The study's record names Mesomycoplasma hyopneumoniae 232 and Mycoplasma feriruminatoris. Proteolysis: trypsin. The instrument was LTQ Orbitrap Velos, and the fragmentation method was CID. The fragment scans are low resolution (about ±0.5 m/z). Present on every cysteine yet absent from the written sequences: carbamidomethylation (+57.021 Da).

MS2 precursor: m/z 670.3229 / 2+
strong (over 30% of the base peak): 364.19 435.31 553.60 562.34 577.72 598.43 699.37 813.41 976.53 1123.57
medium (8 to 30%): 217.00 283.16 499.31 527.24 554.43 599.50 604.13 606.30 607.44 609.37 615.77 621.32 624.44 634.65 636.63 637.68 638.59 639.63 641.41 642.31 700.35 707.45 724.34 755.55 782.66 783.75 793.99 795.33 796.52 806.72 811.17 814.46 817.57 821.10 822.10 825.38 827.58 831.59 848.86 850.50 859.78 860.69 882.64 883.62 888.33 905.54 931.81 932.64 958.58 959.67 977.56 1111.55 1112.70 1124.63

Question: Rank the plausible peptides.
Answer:
- SEFYNTYFLR (99%)

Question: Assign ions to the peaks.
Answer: 217.00 is b2, 364.19 is b3, 435.31 is y3, 499.31 is a4, 527.24 is b4, 562.34 is y8++, 598.43 is y4, 599.50 is y4 M+1, 641.41 is b5, 699.37 is y5, 700.35 is y5 M+1, 724.34 is b6-H2O, 813.41 is y6, 814.46 is y6 M+1, 888.33 is b7-NH3, 905.54 is b7, 976.53 is y7, 977.56 is y7 M+1, 1123.57 is y8, 1124.63 is y8 M+1